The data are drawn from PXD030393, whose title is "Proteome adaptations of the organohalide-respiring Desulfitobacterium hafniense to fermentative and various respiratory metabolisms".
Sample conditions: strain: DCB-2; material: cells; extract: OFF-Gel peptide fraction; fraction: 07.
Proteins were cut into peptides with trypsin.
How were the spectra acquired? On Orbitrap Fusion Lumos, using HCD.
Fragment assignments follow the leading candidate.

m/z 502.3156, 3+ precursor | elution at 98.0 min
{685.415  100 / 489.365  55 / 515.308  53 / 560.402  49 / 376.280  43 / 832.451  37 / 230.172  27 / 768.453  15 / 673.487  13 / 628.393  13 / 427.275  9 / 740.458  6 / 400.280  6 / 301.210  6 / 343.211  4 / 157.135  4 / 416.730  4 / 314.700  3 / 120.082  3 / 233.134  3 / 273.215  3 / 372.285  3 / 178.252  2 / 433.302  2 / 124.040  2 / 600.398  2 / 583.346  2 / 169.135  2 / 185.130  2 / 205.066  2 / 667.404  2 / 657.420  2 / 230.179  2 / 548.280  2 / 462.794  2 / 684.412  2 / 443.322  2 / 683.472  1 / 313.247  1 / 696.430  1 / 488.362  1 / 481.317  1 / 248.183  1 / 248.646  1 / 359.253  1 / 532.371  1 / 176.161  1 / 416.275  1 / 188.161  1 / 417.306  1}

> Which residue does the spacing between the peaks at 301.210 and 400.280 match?
A difference of 99.070 is observed; it matches valine (V), residue mass 99.068.

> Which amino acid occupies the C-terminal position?
Lysine, symbol K.

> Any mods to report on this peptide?
Yes. Present: a TMT 6/10/11-plex tag on the N-terminus, oxidation on M6 and a TMT 6/10/11-plex tag on K10.

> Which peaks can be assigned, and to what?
[(376.280, "y(1) +K[+229.1629]"), (489.365, "y(2) +L"), (560.402, "y(3) +A"), (673.487, "y(4) +I"), (301.210, "b(1) +[+229.1629]-A"), (400.280, "b(2) +V"), (515.308, "b(3) +D"), (628.393, "b(4) +L"), (685.415, "b(5) +G"), (832.451, "b(6) +M[+15.9949]"), (359.253, "y(1)-17"), (667.404, "b(5)-18"), (768.453, "b(6)-64"), (273.215, "a(1)"), (372.285, "a(2)"), (600.398, "a(4)"), (657.420, "a(5)"), (157.135, "int(IA-28)"), (185.130, "int(IA)"), (205.066, "int(GM[+15.9949])"), (230.172, "intact tag")]

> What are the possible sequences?
1. [+229.1629]-AVDLGM[+15.9949]IALK[+229.1629] 99%

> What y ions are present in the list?
y1, y2, y3 and y4.

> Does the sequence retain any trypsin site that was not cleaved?
Zero missed sites.

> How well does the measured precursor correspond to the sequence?
Error +9.9 ppm vs. calculated m/z 502.3106.

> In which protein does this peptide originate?
Acetyl-CoA acetyltransferase (Dhaf_3545, B8FQA2), residues 26 to 35.